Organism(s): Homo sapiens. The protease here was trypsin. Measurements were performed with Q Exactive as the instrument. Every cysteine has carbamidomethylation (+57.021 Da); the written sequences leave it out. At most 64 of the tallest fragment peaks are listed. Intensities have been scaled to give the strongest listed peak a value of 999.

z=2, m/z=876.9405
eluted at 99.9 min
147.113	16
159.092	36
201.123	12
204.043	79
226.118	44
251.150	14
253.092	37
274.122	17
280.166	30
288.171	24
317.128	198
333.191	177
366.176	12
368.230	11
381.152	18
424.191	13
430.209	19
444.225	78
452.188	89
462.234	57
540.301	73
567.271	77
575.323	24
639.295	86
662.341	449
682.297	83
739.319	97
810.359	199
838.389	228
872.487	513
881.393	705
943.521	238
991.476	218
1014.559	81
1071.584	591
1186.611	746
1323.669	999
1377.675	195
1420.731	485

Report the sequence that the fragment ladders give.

Precursor m/z 876.9405, charge 2+, neutral mass 1751.866 Da.

From a start of water plus a proton (19.018), the y ions read from the C-terminal end:
y1 147.113: +128.095 = K
y2 333.191: +186.078 = W
y3 462.234: +129.043 = E
y4 575.323: +113.089 = L/I
y? 872.487: +297.164 = residues left unassigned
y? 943.521: +71.034 = A
y? 1014.559: +71.038 = A
y? 1071.584: +57.025 = G
y? 1186.611: +115.027 = D
y? 1323.669: +137.058 = H
Beyond the last y ion, up to the whole peptide (MH+): 429.20 = residues left unassigned

b ladder from the N-terminus, baseline proton = 1.007:
b1 204.043: +203.036 = C(+57.02) with the terminal +43.01
b2 317.128: +113.085 = L/I
b3 430.209: +113.081 = L/I
b4 567.271: +137.062 = H
b5 682.297: +115.026 = D
b6 739.319: +57.022 = G
b7 810.359: +71.040 = A
b8 881.393: +71.034 = A

These singly charged ions give only part of the sequence: [Carbamyl]-CLLHDGAA(297.164 Da)LEWK. Each L may be isoleucine.

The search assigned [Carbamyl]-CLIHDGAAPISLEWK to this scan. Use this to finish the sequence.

PIS accounts for the 297.164 gap (calc. 297.169).
Total: 1751.866 Da calculated, 1751.866 Da from the precursor.

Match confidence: fairly high, 90%
Interpreted peaks:
y1 147.113
y2 333.191
y3 462.234
y4 575.323
y7 872.487
y8 943.521
y9 1014.559
y10 1071.584
y11 1186.611
y12 1323.669
b1 204.043
b2 317.128
b3 430.209
b4 567.271
b5 682.297
b6 739.319
b7 810.359
b8 881.393
y3-H2O 444.225
int IS 201.123
int IH 251.150
int HD 253.092
int IHD 366.176
int HDGA 381.152
int PISLE 540.301
imm(W) 159.092